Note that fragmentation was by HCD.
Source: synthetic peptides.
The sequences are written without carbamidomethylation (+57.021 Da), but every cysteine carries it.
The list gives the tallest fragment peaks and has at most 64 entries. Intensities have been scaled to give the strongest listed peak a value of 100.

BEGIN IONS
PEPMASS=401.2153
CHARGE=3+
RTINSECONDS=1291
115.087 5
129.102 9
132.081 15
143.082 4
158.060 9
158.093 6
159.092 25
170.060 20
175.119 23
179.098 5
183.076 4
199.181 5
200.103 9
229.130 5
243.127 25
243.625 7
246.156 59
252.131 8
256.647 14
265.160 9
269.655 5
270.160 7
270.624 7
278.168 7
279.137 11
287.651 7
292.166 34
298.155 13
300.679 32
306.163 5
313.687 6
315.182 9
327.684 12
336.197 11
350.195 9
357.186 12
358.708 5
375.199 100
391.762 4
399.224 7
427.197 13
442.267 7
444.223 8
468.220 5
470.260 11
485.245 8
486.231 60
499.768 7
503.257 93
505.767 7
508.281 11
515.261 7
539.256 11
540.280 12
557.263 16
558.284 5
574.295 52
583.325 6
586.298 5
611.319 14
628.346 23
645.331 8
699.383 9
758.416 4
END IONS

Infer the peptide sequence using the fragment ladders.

Precursor neutral mass is 1200.624 Da (m/z 401.2153, charge state 3+).

y series, C-terminal residue first, counted from water plus a proton (19.018):
y1 175.119: +156.101 = R
y2 246.156: +71.037 = A
y3 375.199: +129.043 = E
y4 503.257: +128.058 = Q
y5 574.295: +71.038 = A
y6 645.331: +71.036 = A
y7 758.416: +113.085 = L/I
The last y ion falls 443.22 short of MH+, which corresponds to a gap (residues unknown)

b ladder, read from the N-terminal end, beginning with a proton (1.007):
b2 315.182: +314.175 = a gap that may be K + W (this step gives no order)
b3 444.223: +129.041 = E
b5 628.346: +184.123 = a gap that may be A + L/I (this step gives no order)
b6 699.383: +71.037 = A

From these steps alone: <gap 314.175>ELAAQEAR. L is written for L/I.

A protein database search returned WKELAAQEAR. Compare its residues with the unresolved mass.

WK weighs 314.174, for the gap of 314.175.
Its calculated mass is 1200.625 Da, and the precursor gives 1200.624.

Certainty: 99%
Peaks accounted for:
115.09: internal AA-CO
143.08: internal AA
158.09: b2++
159.09: imm(W)
175.12: y1
179.10: y3-H2O++
200.10: internal AQ
229.13: y2-NH3
243.13: y4-H2O++
246.16: y2
252.13: y4++
279.14: y5-NH3++
287.65: y5++
298.16: b2-NH3
306.16: b5-NH3++
315.18: b2
350.20: b6++
357.19: y3-H2O
375.20: y3
427.20: b3-NH3
442.27: internal KELA
444.22: b3
485.25: y4-H2O
486.23: y4-NH3
499.77: y9-NH3++
503.26: y4
508.28: y9++
540.28: b4-NH3
557.26: y5-NH3
574.30: y5
611.32: b5-NH3
628.35: b5
645.33: y6
699.38: b6
758.42: y7